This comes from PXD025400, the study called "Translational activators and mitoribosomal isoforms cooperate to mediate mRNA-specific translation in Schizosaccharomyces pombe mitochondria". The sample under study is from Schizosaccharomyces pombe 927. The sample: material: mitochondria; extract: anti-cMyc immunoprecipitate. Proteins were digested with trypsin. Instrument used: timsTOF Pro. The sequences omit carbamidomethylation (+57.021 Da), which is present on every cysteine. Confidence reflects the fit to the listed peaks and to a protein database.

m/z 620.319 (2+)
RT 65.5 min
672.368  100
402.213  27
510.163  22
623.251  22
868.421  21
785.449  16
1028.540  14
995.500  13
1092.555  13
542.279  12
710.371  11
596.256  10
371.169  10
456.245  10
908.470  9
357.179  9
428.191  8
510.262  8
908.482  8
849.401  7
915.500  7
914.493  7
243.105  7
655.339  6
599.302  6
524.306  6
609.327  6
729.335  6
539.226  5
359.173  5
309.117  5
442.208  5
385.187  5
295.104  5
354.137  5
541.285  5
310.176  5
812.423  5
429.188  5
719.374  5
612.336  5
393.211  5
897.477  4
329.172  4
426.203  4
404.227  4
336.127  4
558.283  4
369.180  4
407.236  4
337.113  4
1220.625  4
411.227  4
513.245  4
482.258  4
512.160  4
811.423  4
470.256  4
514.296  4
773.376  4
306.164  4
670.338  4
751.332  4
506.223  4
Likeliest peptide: FPSPTTIADYK
Estimated confidence: probable, 90%
Modifications: none | Elemental formula: C58H86N12O18 | Theoretical neutral mass: 1238.6183 Da | Intensity explained: 11% | Bond coverage: 7 of 10 | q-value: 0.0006 | Protein match: SWI/SNF and RSC complexes subunit ssr1 (ssr1, O13788) | Residues: 269-279 | Species: Schizosaccharomyces pombe | Observed mass: 1238.623 Da
Peak identities:
995.500	y9
1092.555	y10
710.371	y6
908.470	y8
609.327	y5
310.176	y2
811.423	y7
Apparently also in the isolation window: VLNELPEIASR [z=2] - b4 456.245, y6 672.368, y7 785.449, y8 914.493, y9 1028.540